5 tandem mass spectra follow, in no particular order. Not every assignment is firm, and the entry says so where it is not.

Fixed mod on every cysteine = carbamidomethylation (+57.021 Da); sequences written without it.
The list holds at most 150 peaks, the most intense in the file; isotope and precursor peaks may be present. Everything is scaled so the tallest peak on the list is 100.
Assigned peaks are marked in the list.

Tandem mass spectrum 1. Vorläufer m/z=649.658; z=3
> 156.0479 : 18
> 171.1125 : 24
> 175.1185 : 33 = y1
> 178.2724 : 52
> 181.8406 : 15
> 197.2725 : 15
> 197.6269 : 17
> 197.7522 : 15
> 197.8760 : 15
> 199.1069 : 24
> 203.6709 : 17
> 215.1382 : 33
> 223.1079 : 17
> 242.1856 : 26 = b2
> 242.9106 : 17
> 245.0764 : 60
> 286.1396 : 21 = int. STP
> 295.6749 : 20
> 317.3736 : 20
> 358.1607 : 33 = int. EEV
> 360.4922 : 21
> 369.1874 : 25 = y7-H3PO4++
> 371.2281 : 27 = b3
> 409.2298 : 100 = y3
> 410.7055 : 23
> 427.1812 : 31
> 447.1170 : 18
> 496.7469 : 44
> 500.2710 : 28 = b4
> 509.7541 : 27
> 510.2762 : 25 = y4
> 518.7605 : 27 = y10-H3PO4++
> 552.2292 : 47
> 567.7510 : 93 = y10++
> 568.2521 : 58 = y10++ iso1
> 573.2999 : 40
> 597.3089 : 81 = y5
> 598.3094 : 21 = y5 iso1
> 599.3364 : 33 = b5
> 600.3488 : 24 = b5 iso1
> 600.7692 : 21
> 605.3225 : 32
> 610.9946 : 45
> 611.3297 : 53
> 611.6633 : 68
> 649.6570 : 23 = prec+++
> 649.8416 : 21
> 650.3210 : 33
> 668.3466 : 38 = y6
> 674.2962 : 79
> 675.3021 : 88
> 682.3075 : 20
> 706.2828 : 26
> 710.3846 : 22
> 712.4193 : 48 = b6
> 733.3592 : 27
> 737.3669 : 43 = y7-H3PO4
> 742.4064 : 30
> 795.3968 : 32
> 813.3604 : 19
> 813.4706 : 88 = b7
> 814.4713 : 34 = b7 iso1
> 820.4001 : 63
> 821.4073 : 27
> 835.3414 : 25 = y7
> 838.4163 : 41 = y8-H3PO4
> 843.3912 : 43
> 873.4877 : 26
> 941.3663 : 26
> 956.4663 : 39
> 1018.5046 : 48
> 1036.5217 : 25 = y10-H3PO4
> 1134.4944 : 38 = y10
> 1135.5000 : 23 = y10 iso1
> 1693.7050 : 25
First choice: LKEEVLTPTTS(ph)ASTPHR
Probability: 0.99
Modifications: phosphorylation on S11
Observed mass: 1945.952 Da

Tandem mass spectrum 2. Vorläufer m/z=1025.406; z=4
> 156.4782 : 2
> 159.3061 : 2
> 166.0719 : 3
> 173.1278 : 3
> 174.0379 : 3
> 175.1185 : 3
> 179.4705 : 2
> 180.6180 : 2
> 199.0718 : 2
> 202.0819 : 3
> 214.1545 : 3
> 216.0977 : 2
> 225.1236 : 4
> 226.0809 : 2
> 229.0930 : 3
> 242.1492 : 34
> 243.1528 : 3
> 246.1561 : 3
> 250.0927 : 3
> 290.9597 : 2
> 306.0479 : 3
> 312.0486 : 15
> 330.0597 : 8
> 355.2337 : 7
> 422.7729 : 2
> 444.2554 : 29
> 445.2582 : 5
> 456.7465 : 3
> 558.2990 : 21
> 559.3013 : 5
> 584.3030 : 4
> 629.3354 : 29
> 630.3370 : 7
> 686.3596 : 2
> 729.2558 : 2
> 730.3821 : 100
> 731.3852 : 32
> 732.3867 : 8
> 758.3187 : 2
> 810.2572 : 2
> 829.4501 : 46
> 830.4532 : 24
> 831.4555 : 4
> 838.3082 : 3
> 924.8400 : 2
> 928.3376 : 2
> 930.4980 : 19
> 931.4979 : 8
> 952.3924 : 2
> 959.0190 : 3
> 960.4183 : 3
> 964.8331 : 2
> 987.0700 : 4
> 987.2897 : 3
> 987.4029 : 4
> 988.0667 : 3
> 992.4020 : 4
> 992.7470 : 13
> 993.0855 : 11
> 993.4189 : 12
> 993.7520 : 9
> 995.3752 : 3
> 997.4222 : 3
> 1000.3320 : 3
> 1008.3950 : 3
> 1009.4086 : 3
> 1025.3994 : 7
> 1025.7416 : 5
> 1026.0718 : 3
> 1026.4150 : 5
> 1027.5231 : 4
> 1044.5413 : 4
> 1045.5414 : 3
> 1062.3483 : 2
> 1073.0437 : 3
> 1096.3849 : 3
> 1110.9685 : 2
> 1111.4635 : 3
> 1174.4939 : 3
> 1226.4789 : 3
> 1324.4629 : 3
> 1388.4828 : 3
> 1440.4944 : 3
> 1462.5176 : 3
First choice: unidentified
Observed mass: 4097.595 Da

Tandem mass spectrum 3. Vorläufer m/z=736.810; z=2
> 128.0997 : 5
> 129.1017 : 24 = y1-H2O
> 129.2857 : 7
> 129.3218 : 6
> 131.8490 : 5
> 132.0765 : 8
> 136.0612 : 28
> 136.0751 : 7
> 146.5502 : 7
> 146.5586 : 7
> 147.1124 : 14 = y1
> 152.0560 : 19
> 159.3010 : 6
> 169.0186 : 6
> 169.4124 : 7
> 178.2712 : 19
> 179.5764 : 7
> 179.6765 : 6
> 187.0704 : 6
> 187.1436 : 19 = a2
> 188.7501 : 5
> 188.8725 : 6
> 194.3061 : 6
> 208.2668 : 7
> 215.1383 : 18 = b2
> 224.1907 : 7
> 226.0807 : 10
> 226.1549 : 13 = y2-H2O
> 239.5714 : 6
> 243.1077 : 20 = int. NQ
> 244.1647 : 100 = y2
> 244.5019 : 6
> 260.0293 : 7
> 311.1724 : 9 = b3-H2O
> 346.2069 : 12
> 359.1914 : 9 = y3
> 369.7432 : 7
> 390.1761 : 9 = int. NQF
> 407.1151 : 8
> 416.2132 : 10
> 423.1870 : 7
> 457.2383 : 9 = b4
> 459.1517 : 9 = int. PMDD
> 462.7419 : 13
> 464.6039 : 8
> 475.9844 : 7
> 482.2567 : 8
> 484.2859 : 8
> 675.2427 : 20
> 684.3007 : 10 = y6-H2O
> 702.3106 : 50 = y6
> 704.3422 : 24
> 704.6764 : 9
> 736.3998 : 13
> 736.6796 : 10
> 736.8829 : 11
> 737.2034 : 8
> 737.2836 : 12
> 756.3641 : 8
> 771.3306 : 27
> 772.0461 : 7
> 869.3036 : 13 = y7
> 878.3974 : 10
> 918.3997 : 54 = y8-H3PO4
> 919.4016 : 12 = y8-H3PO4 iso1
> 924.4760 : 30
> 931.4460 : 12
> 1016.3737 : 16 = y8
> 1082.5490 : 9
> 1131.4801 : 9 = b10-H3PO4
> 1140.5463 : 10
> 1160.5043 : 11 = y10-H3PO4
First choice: LTNQFS(ph)PMDDPK
Probability: 0.99
Modifications: phosphorylation on S6
Observed mass: 1471.605 Da

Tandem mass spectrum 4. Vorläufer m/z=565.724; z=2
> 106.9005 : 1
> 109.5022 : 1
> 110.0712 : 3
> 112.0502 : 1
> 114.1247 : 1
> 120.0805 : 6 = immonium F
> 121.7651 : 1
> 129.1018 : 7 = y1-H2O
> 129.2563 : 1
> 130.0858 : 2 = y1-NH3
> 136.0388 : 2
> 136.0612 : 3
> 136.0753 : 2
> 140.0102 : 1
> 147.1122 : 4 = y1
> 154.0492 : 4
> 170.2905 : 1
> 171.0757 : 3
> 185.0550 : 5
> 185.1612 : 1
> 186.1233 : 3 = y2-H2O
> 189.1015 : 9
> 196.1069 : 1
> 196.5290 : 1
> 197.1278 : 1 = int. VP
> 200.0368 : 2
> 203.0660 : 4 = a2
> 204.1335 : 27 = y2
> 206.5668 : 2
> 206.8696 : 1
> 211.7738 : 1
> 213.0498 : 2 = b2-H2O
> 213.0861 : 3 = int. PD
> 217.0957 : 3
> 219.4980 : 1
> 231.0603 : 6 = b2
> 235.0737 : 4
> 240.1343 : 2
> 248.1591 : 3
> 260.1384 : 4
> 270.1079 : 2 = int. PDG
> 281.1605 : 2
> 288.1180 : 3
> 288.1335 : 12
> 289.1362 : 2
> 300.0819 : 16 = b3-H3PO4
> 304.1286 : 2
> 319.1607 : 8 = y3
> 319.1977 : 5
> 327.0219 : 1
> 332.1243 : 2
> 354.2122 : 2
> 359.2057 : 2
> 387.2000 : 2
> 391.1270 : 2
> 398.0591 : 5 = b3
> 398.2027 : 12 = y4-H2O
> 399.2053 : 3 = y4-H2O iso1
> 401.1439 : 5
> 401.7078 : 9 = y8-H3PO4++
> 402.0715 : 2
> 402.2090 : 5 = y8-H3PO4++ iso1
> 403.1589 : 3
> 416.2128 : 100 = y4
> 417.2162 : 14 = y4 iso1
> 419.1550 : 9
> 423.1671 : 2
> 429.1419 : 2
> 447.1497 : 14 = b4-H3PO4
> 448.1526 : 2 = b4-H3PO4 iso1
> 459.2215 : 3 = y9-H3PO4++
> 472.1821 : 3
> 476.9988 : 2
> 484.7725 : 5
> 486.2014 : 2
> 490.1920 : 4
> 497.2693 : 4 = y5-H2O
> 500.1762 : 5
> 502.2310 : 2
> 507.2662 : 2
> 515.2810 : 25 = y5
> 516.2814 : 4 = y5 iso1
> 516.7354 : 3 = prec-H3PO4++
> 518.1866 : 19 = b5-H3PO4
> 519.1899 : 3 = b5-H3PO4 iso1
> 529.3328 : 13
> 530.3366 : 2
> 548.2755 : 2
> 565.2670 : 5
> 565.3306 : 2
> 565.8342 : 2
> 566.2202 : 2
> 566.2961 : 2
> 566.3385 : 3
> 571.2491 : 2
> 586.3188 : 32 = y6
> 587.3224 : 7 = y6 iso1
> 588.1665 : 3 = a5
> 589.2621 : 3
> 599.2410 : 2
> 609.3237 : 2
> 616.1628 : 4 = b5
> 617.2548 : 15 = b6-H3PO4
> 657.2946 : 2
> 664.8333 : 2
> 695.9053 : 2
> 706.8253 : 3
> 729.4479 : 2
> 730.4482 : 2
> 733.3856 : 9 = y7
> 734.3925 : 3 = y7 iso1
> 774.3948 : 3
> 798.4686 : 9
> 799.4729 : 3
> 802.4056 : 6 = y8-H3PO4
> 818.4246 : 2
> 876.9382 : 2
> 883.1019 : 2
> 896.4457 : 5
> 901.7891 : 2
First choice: DDS(ph)FAVPDGK
Probability: 0.99
Modifications: phosphorylation on S3
Observed mass: 1129.433 Da

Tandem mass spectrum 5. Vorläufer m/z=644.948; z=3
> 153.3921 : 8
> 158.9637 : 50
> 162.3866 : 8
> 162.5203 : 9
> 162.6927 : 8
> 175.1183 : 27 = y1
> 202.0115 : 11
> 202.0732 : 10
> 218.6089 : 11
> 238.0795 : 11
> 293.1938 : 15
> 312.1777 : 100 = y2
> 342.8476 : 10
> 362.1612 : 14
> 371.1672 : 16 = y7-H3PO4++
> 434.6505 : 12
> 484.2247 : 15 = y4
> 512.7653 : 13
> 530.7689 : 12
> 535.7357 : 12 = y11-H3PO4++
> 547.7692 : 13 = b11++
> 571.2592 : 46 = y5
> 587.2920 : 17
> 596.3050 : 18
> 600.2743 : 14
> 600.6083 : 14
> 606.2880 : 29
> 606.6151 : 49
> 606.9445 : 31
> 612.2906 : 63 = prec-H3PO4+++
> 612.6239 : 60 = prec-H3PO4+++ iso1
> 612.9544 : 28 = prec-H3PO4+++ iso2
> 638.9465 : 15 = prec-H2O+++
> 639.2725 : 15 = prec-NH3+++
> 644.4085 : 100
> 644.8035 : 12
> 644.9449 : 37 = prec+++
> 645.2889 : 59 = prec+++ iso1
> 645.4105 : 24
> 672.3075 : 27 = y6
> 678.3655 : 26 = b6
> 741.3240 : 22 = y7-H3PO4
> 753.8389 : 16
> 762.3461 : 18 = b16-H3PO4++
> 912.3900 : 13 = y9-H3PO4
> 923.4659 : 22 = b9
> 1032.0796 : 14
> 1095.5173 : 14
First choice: AKNNHISASGNS(ph)TSGDHR
Probability: 0.90
Other possibilities: AKNNHISASGNST(ph)SGDHR (0.05)
Modifications: phosphorylation on S12
Observed mass: 1931.822 Da

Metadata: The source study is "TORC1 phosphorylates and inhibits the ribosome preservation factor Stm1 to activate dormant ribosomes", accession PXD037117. The study covers Saccharomyces cerevisiae and Homo sapiens. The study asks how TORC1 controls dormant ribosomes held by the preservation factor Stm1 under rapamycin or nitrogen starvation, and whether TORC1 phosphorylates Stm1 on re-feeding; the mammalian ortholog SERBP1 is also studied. Cells lysed in guanidine HCl, reduced, alkylated with chloroacetamide, trypsin digested, C18 desalted, Fe(III)-IMAC phosphopeptide enrichment; EASY-nLC 1200 C18 nanoLC, Orbitrap Fusion Lumos DDA with HCD and Orbitrap MS2. Recorded for this sample: extract: phosphopeptides (Fe(III)-IMAC enrichment). The spectra were recorded on Orbitrap Fusion Lumos.